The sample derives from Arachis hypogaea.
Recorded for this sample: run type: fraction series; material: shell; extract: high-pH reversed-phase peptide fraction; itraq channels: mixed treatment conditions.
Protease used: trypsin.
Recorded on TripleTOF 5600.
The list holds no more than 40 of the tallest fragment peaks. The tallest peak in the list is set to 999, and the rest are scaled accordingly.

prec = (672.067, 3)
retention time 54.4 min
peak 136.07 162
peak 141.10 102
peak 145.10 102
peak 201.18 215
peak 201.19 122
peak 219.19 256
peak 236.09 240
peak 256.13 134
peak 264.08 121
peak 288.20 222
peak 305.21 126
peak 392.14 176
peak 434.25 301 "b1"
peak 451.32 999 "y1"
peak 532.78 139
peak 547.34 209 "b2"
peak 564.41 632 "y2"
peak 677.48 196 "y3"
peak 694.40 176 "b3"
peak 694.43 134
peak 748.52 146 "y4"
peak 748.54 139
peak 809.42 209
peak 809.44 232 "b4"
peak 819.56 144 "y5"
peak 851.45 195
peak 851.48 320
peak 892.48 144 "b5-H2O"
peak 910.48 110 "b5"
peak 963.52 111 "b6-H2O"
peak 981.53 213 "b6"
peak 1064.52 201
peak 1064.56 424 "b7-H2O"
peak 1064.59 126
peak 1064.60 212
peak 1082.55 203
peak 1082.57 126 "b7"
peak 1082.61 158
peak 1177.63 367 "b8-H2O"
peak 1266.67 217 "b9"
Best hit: (itraq8)-ELFDTATLAALLK(itraq8)
Estimated confidence: 0.99
Close rivals: -
Modifications: an iTRAQ 8-plex tag on the N-terminus and an iTRAQ 8-plex tag on K13
Elemental formula: C79[13C]14H156N20[15N]2O26
Calculated mass: 2013.1972 Da
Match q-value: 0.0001